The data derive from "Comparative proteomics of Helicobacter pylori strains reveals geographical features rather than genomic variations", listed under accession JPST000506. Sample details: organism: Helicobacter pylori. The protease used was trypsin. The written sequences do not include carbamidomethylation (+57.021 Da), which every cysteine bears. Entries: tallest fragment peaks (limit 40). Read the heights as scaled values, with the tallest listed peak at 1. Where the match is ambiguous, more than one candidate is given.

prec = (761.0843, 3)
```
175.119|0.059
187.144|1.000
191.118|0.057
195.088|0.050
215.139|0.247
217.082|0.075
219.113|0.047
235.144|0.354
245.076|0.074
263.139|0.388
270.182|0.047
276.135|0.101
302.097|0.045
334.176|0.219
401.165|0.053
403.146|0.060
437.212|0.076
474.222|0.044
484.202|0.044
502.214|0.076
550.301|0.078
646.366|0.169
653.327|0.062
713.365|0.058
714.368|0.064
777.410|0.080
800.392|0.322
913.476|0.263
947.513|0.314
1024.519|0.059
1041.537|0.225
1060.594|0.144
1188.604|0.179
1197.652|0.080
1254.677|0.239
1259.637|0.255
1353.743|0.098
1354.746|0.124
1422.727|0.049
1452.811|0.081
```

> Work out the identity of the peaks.
mz,ion
175.119,y(1)
646.366,y(5)
777.410,y(6)
947.513,y(8)
1060.594,y(9)
1197.652,y(10)
1254.677,y(11)
1353.743,y(12)
1452.811,y(13)
215.139,b(2)
187.144,a(2)
195.088,int GH
217.082,int TD
245.076,int DE
270.182,int GVI
276.135,int QF
302.097,int DEG
401.165,int DEGV
403.146,int TDEG
1354.746,y(12)+i

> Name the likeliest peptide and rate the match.
TLTDEGVIVVGHIGLMPQFVR
Assignment confidence: very strong

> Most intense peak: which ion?
The peak at m/z 187.144 is a(2): the first 2 residues (TL), charge 1+, minus CO.